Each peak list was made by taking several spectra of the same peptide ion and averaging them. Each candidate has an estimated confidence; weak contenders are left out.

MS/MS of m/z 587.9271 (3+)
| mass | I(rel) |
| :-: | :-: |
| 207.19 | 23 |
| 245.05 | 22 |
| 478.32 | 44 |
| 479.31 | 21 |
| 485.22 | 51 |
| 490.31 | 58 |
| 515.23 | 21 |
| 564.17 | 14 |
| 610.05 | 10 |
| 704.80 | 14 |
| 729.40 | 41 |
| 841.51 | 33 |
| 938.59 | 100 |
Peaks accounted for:
478.32,y4
841.51,y7
938.59,y8
610.05,y11-H3PO4²⁺
245.05,b2-NH3
515.23,b5-H3PO4
What it could be:
  NM(ox)PSS(ph)PNPLYSPHPK (moderate)
  NM(ox)PS(ph)SPNPLYSPHPK (very low)

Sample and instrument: Biological source: Zea mays. Fragmented using HCD. Fragments were measured at unit resolution, so match them within 0.5 m/z.